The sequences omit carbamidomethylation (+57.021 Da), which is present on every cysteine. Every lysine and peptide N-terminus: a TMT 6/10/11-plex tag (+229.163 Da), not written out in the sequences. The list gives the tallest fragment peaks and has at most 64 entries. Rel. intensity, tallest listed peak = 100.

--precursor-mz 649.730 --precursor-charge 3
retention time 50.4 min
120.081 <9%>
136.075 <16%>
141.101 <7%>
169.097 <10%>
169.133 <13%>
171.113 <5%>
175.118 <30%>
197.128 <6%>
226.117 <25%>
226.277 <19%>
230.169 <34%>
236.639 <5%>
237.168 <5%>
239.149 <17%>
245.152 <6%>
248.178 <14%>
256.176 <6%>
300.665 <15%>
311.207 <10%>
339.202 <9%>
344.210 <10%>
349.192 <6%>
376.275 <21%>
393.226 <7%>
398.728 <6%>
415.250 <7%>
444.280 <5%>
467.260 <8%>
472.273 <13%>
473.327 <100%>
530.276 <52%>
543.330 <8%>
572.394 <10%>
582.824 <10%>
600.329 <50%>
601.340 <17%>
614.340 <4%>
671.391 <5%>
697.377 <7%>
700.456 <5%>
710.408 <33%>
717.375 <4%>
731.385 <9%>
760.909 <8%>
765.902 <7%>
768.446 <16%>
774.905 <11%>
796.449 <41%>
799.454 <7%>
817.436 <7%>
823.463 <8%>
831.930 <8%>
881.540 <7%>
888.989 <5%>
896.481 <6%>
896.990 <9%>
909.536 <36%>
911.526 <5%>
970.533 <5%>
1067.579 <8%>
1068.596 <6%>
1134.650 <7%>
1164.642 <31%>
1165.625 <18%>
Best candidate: NQQPVLPAGLQVPK
Certainty: almost certain, 99%
Elemental formula: C83[13C]8H153N21[15N]2O23 | Monoisotopic mass: 1946.1719 Da | Share of listed intensity explained: 43% | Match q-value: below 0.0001 | From protein: Exosome complex component 10 (EXOSC10, Q01780) | Protein's organism: Homo sapiens | Measured neutral mass: 1946.168 Da | Order not shown by the fragments: P7-G9
Peak annotations:
120.081 <9%> "?"
136.075 <16%> "?"
141.101 <7%> "?"
169.097 <10%> "?"
169.133 <13%> "?"
171.113 <5%> "?"
175.118 <30%> "?"
197.128 <6%> "?"
226.117 <25%> "internal PAG"
226.277 <19%> "?"
230.169 <34%> "tag ion"
236.639 <5%> "?"
237.168 <5%> "y2^2"
239.149 <17%> "?"
245.152 <6%> "?"
248.178 <14%> "?"
256.176 <6%> "?"
300.665 <15%> "?"
311.207 <10%> "?"
339.202 <9%> "internal LPAG"
344.210 <10%> "b1"
349.192 <6%> "?"
376.275 <21%> "y1"
393.226 <7%> "?"
398.728 <6%> "?"
415.250 <7%> "?"
444.280 <5%> "a2"
467.260 <8%> "internal PAGLQ"
472.273 <13%> "b2"
473.327 <100%> "y2"
530.276 <52%> "?"
543.330 <8%> "?"
572.394 <10%> "y3"
582.824 <10%> "?"
600.329 <50%> "b3"
601.340 <17%> "?"
614.340 <4%> "?"
671.391 <5%> "?"
697.377 <7%> "b4"
700.456 <5%> "y4"
710.408 <33%> "?"
717.375 <4%> "?"
731.385 <9%> "?"
760.909 <8%> "?"
765.902 <7%> "?"
768.446 <16%> "?"
774.905 <11%> "?"
796.449 <41%> "b5"
799.454 <7%> "?"
817.436 <7%> "?"
823.463 <8%> "?"
831.930 <8%> "?"
881.540 <7%> "a6"
888.989 <5%> "?"
896.481 <6%> "?"
896.990 <9%> "?"
909.536 <36%> "b6"
911.526 <5%> "?"
970.533 <5%> "?"
1067.579 <8%> "?"
1068.596 <6%> "?"
1134.650 <7%> "b9"
1164.642 <31%> "?"
1165.625 <18%> "?"

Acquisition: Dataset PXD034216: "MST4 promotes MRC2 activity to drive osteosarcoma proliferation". The sample derives from Homo sapiens. Sample details: strain: SaOS-2; material: osteosarcoma cells; tmt mix: MST4 overexpression and empty vector control, three replicates each. Digest: trypsin. Mass spectrometer: Orbitrap Fusion. Fragmentation method: HCD.